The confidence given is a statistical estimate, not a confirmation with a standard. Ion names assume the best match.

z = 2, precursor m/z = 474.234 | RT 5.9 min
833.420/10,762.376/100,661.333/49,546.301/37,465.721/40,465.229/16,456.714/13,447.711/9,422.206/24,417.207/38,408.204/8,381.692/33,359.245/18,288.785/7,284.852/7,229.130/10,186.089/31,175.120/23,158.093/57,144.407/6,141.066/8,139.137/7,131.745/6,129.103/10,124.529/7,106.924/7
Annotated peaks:
762.38,y6
158.09,a2
661.33,y5
465.72,precursor-NH3²⁺
417.21,y7²⁺
546.30,y4
381.69,y6²⁺
186.09,b2
175.12,y1
465.23,precursor-H2O²⁺
833.42,y7
408.20,y7-H2O²⁺
Rank 1: NATDEKNR [firm]
Mods: none
Elemental formula: C36H62N14O16
Matched intensity: 76%
Precursor neutral mass: 946.453 Da
Stretches of unproven order: E5-N7

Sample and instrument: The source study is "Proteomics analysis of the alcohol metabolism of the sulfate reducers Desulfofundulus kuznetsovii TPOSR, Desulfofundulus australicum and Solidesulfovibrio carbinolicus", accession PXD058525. Mid-exponential cells pelleted, sonicated, reduced (DTT), urea-denatured, acrylamide-alkylated, protein aggregation capture on magnetic beads, on-bead trypsin digestion, C8 cleanup; label-free nLC-MS/MS on Orbitrap Exploris 480. Sample details: material: cells; genotype: wild type; treatment: electron donor: ethanol; dose: 20 mM; medium: sulfate basal medium with cobalt and vitamin B12; time: mid-exponential phase. Digestion of the proteins employed trypsin. Instrument = Orbitrap Exploris 480; fragmentation = HCD.